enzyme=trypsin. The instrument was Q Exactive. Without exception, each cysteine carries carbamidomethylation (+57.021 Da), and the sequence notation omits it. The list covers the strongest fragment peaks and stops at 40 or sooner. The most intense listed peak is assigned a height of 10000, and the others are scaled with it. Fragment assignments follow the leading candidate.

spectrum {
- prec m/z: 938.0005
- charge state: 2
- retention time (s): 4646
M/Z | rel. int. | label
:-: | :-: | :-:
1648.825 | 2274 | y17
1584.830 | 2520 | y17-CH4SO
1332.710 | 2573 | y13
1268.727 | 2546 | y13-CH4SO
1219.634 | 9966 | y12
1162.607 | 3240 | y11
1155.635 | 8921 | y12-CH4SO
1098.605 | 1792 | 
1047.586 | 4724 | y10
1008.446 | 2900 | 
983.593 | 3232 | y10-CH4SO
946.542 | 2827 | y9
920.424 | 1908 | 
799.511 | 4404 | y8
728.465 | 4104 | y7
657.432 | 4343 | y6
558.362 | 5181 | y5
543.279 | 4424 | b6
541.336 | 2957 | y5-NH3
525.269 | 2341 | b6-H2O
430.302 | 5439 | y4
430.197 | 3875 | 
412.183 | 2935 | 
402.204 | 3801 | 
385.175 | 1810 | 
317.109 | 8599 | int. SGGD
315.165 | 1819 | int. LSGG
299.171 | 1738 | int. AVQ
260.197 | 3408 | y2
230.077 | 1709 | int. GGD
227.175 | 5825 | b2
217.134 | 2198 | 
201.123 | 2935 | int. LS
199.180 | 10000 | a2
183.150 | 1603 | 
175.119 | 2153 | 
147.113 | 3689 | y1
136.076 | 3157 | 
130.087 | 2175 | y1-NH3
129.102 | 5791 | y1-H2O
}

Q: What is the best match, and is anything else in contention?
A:
1. LLSGGDLGDTM(+15.99)AAVQGLLK (prob. 0.99)